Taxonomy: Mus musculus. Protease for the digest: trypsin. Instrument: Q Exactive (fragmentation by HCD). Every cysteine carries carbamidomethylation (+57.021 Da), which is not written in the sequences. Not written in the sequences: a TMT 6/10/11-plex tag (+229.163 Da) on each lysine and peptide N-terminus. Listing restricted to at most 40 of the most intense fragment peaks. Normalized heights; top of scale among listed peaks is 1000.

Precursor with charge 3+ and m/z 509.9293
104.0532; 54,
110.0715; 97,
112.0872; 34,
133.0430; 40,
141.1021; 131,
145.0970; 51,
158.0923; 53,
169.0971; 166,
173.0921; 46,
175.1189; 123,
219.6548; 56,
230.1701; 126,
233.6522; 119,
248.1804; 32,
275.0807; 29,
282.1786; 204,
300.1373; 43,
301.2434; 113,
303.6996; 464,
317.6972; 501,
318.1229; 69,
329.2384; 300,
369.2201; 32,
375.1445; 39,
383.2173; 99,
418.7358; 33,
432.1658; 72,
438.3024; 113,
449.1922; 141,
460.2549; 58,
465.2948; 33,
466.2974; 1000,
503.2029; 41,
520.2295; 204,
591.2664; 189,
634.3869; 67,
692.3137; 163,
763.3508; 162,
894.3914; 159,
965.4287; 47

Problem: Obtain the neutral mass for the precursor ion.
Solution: By the relation M = (m/z − 1.00728) × 3, M is 1526.766 Da.

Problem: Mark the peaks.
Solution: imm M (104.0532), imm H (110.0715), imm R-NH3 (112.0872), imm C(cam) (133.0430), int PA-CO (141.1021), int AT-CO (145.0970), y1-NH3 (158.0923), int PA (169.0971), int AT (173.0921), y1 (175.1189), intact tag (230.1701), b2 2+ (233.6522), int GGC (275.0807), b3 2+ (282.1786), int PAM (300.1373), a1 (301.2434), b4 2+ (317.6972), y2-NH3 (318.1229), b1 (329.2384), y3-NH3 (375.1445), b5 2+ (383.2173), b6 2+ (418.7358), y4-NH3 (432.1658), a2 (438.3024), y4 (449.1922), b7-H2O 2+ (460.2549), b2 (466.2974), y5-NH3 (503.2029), y5 (520.2295), y6 (591.2664), b4 (634.3869), y7 (692.3137), y8 (763.3508), y9 (894.3914), y10 (965.4287)

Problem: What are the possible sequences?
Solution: VHPAMATAAGGCR
Conf.: 0.99

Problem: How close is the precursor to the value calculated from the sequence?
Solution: Theory gives m/z 509.9289; the error is then +0.8 ppm.

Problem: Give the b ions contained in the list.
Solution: b1, b2, b3, b4, b5 and b6.